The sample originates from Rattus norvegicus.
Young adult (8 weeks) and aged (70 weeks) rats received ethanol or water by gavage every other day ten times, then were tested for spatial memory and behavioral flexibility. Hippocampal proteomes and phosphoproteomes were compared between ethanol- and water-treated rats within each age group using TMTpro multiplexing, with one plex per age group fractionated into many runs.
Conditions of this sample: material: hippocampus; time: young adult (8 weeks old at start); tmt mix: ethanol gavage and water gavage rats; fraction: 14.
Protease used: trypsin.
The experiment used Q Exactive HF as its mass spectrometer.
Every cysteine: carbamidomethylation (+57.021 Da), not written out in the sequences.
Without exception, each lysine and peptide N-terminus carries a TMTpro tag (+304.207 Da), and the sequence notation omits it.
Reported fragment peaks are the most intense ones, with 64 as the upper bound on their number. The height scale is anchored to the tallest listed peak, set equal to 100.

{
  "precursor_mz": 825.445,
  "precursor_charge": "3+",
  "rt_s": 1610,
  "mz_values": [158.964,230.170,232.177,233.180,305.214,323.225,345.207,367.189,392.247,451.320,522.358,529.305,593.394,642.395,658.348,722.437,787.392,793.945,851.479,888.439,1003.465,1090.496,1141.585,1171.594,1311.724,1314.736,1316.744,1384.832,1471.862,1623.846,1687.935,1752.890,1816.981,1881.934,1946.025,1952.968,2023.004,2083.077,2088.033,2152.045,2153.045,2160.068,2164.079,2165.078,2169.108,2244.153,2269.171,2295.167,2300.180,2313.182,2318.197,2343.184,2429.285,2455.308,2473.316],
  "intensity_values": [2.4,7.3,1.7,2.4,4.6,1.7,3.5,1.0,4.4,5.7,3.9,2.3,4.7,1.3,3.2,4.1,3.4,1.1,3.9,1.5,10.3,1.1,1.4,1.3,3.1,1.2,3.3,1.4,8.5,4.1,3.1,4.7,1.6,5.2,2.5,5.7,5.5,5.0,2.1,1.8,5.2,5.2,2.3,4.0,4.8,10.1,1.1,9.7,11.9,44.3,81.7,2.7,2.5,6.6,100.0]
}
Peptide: SHEETDSTKEEAAK (99%)
Formula: C86[13C]21H175N21[15N]6O38; Share of listed intensity explained: 23%; Bonds covered: 13 of 13; Precursor neutral mass: 2473.313 Da; Residues the ladder does not order: none
Labelled peaks: 305.214 tag ion | 392.247 b1 | 451.320 y1 | 522.358 y2 | 529.305 b2 | 593.394 y3 | 642.395 y6^2 | 658.348 b3 | 722.437 y4 | 787.392 b4 | 793.945 y9^2 | 851.479 y5 | 888.439 b5 | 1003.465 b6 | 1090.496 b7 | 1384.832 y7 | 1471.862 y8 | 1623.846 b9 | 1687.935 y10 | 1752.890 b10 | 1816.981 y11 | 1881.934 b11 | 1946.025 y12 | 1952.968 b12 | 2083.077 y13